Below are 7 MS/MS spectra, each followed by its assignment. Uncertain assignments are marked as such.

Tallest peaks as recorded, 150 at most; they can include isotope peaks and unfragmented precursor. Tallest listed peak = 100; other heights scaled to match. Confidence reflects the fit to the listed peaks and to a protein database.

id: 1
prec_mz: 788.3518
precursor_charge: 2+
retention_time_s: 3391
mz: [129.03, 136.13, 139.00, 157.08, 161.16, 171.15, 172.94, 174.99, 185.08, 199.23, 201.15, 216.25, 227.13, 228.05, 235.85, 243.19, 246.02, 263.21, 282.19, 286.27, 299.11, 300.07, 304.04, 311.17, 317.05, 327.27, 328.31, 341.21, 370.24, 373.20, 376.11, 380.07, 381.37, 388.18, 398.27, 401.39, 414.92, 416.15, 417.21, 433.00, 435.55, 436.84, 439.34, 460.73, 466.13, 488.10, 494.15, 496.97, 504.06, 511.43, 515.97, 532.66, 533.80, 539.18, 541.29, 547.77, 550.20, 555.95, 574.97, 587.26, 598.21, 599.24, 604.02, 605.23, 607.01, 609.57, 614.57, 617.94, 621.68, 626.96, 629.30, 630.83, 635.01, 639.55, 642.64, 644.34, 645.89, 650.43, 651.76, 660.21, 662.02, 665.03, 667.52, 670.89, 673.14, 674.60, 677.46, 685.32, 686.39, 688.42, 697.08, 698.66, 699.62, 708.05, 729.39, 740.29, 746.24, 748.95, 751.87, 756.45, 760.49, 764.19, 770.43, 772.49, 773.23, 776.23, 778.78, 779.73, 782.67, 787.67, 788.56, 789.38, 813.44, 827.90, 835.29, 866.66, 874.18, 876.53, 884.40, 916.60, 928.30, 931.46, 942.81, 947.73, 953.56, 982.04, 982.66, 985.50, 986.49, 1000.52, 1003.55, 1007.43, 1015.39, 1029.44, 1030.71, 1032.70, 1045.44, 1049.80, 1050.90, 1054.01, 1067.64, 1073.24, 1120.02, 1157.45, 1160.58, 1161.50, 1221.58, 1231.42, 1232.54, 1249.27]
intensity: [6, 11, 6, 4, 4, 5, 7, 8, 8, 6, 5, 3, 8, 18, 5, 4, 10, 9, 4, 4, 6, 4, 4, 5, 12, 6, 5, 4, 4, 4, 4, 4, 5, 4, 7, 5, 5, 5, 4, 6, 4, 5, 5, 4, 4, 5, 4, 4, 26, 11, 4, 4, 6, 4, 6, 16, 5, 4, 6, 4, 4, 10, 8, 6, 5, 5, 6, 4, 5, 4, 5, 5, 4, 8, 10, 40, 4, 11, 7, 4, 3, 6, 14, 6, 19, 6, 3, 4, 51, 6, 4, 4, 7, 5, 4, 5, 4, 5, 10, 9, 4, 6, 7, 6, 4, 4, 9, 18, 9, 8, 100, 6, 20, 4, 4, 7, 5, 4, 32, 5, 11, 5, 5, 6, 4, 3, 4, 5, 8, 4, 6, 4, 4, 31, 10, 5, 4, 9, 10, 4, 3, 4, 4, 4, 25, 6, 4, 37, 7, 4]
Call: STGVAMTDYGC[+71.0371]MLR [0.70]
Matched peaks: 136.13 imm(Y), 157.08 y1-H2O, 161.16 a2, 171.15 b2-H2O, 174.99 y1, 228.05 b3-H2O, 246.02 b3, 327.27 b4-H2O, 388.18 a5, 398.27 b5-H2O, 416.15 b5, 650.43 y5, 779.73 precursor-H2O++, 813.44 y6, 928.30 y7, 1029.44 y8, 1157.45 b11, 1160.58 y9, 1161.50 y9 iso1, 1231.42 y10, 1232.54 y10 iso1

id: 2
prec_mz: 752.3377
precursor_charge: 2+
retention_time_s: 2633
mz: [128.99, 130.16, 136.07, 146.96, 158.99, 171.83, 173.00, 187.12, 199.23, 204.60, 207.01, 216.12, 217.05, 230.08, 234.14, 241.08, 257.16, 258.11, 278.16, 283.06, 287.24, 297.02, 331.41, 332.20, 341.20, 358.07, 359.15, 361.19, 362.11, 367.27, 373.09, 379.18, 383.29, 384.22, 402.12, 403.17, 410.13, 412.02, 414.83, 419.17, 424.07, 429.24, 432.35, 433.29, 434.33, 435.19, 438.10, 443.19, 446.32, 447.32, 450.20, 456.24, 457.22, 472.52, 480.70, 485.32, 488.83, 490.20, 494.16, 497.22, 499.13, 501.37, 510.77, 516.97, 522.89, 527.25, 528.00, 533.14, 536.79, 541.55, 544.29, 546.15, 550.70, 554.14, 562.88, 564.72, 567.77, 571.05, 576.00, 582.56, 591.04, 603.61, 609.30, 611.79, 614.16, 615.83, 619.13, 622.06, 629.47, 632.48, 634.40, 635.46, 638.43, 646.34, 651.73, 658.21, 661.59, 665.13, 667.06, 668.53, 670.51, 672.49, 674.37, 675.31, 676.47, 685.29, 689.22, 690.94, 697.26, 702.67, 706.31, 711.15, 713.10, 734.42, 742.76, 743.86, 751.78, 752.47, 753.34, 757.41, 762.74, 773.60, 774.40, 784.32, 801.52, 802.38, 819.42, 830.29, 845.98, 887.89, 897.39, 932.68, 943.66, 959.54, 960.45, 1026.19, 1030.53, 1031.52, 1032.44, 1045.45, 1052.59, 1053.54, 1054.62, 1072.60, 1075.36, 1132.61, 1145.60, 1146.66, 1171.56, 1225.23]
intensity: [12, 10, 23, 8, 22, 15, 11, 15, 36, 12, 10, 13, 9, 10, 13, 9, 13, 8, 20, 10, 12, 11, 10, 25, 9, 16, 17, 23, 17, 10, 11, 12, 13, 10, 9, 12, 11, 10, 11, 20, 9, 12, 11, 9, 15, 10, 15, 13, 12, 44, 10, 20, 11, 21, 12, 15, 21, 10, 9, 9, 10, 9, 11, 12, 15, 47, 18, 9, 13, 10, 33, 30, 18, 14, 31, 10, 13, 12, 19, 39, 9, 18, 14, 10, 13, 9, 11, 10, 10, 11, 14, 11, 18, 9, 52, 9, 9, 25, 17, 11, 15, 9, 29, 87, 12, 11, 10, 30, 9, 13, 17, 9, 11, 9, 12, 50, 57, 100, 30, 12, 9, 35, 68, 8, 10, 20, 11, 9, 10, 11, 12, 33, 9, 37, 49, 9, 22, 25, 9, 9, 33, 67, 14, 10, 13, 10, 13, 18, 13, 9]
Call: ADNGDAWVEVN[+0.9840]GQK [0.98]
Matched peaks: 187.12 b2, 257.16 y2-H2O, 283.06 b3-H2O, 332.20 y3, 341.20 b4-NH3, 358.07 b4, 429.24 y4-H2O, 447.32 y4, 527.25 b6-NH3, 544.29 b6, 546.15 y5, 675.31 y6, 676.47 y6 iso1, 757.41 y7-NH3, 774.40 y7, 960.45 y8, 1031.52 y9, 1032.44 y9 iso1

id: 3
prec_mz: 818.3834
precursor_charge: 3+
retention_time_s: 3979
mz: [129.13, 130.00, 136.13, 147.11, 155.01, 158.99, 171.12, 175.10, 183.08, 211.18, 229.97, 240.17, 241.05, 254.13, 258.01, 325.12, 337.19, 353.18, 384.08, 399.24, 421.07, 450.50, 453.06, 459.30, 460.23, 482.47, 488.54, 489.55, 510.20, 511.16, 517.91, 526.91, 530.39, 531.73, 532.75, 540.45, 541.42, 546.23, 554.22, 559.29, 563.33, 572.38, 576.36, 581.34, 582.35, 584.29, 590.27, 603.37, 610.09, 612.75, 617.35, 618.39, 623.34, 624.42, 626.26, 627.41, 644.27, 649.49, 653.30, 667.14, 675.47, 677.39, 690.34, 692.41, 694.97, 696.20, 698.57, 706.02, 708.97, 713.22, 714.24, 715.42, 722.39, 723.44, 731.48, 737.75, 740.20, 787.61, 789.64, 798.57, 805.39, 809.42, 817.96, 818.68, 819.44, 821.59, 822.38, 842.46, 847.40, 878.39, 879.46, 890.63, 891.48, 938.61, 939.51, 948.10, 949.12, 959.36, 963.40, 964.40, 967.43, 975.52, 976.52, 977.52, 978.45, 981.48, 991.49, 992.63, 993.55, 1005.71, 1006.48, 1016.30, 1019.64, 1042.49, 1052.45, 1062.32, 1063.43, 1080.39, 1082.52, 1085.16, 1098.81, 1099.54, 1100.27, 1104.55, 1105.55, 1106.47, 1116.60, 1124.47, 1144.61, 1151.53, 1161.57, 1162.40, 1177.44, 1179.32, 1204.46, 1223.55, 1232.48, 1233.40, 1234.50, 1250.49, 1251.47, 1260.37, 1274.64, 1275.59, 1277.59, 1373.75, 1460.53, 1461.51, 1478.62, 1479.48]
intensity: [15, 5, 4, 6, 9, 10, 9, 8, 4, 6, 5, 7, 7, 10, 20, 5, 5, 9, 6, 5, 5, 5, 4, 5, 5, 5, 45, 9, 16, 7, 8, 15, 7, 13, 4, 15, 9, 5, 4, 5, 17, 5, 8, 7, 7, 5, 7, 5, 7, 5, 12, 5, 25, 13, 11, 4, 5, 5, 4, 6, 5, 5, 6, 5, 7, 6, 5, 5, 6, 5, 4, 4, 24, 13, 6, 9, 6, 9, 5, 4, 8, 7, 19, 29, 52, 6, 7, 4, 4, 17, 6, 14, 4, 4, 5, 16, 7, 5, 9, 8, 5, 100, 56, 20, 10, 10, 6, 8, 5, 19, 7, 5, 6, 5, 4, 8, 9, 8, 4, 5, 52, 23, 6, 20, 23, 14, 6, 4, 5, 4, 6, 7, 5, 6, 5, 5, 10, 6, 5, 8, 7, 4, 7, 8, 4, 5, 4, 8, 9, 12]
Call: unidentified

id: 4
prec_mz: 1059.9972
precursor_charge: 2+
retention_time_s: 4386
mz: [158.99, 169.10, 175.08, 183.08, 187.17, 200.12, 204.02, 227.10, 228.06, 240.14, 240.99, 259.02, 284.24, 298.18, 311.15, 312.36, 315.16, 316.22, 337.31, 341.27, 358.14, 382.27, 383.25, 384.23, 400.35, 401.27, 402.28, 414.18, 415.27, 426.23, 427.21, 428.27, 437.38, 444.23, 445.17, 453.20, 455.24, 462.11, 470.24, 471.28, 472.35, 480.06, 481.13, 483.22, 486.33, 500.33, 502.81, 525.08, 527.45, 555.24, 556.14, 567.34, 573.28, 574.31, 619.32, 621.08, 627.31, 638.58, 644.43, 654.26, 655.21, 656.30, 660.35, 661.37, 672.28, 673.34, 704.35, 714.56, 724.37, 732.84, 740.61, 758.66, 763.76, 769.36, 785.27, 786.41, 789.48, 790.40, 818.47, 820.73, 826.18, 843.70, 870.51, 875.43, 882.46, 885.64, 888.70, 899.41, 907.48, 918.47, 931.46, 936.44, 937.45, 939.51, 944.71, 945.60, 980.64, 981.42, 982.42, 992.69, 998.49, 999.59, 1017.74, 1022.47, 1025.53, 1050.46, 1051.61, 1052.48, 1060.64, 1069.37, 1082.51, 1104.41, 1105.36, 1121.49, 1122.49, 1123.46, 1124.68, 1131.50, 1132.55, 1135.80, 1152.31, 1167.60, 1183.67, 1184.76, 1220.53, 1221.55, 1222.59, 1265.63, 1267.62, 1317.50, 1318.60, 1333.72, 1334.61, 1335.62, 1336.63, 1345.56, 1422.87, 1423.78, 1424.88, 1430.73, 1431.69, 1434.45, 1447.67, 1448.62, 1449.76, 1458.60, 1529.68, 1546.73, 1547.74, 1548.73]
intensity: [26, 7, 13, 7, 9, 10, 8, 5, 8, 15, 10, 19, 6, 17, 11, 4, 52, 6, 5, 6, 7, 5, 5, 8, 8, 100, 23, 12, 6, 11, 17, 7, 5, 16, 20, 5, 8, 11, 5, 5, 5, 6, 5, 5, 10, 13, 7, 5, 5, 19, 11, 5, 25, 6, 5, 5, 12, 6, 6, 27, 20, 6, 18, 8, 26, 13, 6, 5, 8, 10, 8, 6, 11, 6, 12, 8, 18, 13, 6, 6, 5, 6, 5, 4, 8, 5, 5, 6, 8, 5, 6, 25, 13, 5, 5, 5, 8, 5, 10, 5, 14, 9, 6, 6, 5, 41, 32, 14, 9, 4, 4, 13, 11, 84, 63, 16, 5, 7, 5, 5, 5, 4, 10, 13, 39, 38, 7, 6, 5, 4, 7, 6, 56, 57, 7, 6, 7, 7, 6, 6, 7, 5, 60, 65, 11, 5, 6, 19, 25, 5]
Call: unknown

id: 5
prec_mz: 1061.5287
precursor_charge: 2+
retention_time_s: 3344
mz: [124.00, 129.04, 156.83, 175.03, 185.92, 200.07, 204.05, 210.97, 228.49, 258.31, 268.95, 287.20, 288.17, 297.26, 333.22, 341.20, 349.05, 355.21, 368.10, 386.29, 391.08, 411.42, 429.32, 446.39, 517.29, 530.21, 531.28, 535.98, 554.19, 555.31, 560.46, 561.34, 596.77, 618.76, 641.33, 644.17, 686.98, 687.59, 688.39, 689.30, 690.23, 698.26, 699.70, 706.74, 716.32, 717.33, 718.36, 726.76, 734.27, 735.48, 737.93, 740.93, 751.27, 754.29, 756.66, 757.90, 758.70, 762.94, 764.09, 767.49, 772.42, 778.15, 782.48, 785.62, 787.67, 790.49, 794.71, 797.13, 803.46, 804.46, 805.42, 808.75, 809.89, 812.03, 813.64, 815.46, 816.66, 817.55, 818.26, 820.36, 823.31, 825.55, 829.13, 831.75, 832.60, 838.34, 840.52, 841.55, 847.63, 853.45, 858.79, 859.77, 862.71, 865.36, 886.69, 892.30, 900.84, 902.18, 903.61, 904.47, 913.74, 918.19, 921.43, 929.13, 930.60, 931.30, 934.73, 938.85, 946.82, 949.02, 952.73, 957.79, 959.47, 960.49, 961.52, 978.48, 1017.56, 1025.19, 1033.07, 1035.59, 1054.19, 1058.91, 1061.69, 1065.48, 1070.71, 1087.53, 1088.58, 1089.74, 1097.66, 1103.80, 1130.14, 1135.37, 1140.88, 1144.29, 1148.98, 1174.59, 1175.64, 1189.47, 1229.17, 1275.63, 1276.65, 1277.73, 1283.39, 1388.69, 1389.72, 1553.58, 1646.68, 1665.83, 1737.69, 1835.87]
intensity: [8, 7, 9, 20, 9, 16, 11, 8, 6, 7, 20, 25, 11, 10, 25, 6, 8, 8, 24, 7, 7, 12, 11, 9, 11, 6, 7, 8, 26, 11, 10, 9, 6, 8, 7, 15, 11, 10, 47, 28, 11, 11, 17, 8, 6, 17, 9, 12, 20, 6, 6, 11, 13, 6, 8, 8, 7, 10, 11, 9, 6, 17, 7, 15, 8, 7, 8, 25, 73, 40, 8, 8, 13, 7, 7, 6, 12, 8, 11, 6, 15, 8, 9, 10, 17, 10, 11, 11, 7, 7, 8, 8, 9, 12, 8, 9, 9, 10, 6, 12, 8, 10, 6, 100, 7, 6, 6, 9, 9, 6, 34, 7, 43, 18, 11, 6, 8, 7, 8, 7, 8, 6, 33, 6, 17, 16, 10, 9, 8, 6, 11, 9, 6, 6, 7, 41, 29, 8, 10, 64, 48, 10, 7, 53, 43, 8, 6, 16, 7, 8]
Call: AQSVANYLTSQGVN[+0.9840]GANLSAR [0.98]
Matched peaks: 175.03 y1, 200.07 b2, 287.20 b3, 333.22 y3, 368.10 b4-H2O, 386.29 b4, 429.32 a5 or y4-NH3, 446.39 y4, 554.19 b6-NH3, 555.31 b6-NH3 iso1, 560.46 y5, 688.39 y7, 716.32 b7-H2O, 717.33 b7-NH3, 718.36 b7-NH3 iso1, 734.27 b7, 803.46 y8, 804.46 y8 iso1, 930.60 b9-H2O, 959.47 y10, 960.49 y10 iso1, 1035.59 b10, 1087.53 y11, 1088.58 y11 iso1, 1174.59 y12, 1175.64 y12 iso1, 1275.63 y13, 1276.65 y13 iso1, 1388.69 y14, 1389.72 y14 iso1, 1665.83 y16, 1835.87 y18

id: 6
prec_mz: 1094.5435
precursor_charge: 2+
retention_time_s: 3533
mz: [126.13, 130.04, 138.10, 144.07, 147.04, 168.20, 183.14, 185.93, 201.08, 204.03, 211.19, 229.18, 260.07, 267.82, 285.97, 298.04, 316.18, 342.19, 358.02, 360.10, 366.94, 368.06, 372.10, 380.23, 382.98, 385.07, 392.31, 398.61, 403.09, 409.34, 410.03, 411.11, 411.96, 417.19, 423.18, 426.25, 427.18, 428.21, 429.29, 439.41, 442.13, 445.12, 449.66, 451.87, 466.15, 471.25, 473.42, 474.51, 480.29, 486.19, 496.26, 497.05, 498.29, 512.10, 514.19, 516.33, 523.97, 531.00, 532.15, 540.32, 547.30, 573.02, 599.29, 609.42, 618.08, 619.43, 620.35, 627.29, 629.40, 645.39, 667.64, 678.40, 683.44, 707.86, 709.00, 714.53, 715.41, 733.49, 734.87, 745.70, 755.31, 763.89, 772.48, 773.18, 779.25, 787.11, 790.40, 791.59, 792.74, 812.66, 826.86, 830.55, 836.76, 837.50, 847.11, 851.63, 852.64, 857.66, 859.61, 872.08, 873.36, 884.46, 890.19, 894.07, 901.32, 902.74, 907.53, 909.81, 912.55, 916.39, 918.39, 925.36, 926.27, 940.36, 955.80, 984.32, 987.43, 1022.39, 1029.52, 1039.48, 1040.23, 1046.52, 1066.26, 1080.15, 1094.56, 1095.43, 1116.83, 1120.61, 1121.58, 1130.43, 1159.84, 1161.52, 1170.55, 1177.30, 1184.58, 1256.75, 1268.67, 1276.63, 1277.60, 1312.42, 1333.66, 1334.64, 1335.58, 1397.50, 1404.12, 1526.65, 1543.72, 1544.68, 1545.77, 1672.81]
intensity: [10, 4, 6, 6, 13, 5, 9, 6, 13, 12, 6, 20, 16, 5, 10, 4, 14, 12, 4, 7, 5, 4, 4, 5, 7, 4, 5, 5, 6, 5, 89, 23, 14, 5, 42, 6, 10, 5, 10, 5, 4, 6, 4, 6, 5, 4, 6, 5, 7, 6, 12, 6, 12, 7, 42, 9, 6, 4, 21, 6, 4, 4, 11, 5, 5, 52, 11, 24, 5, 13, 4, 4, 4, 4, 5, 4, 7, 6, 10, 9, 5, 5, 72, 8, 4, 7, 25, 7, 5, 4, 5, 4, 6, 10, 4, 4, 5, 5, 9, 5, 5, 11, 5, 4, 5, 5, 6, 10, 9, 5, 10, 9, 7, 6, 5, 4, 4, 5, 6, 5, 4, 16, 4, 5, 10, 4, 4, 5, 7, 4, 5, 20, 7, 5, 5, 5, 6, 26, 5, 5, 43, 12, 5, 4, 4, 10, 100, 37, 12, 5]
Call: unidentified

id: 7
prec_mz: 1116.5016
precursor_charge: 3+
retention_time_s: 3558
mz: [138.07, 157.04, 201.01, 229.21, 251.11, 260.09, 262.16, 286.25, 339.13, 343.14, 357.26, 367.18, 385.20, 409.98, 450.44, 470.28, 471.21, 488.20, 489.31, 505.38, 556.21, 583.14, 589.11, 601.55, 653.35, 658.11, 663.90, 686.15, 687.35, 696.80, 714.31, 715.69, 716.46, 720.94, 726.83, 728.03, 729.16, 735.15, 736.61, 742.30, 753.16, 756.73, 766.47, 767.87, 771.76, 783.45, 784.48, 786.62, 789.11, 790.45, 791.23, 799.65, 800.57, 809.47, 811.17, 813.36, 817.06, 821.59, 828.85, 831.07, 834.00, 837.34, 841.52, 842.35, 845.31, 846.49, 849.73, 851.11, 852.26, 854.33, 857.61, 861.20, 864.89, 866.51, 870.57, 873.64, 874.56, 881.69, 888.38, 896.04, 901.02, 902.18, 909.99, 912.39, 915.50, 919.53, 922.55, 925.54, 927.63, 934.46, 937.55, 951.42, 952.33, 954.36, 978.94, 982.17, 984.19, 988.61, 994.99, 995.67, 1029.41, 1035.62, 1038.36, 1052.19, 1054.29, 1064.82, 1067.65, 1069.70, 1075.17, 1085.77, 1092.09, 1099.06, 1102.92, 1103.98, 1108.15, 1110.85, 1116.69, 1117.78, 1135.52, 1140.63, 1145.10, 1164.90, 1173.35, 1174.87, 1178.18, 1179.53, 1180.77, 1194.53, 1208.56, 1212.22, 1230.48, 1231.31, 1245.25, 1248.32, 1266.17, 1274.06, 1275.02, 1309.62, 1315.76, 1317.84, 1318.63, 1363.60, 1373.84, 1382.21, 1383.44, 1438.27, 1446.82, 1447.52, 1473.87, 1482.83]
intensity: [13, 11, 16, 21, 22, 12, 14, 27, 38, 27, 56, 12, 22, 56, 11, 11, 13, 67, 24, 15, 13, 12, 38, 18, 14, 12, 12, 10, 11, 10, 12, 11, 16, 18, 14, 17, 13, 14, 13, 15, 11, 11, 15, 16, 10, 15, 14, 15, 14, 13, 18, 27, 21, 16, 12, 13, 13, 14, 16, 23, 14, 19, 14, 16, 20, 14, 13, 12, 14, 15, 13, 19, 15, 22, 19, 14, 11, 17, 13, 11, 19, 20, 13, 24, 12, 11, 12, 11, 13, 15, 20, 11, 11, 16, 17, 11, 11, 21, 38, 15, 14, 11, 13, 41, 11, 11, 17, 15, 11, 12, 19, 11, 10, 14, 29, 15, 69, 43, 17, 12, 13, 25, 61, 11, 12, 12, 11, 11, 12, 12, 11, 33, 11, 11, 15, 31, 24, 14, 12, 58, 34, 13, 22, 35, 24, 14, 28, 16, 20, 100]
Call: LDGVAEESSNGWNN[+0.9840]AGTGHSALAELNYTPEDK [0.75] or LDGVAEESSNGWN[+0.9840]NAGTGHSALAELNYTPEDK [0.10]
Too few site-determining ions to place the modification firmly.
Matched peaks (best match): 201.01 a2, 262.16 y2, 385.20 b4, 488.20 y4, 489.31 y4 iso1, 589.11 y5, 714.31 b7, 852.26 b17++, 873.64 y16++, 888.38 b9, 902.18 y17++, 937.55 y18++, 994.99 y19++, 1052.19 y20++, 1145.10 y21++, 1173.35 y22++, 1179.53 y10, 1230.48 y23++, 1274.06 y24++, 1317.84 y25++, 1363.60 y12, 1382.21 y26++, 1446.82 y27++

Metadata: The sample was digested using trypsin. Fragmentation: HCD; instrument: Orbitrap Fusion. Fragment tolerance: 0.5 m/z.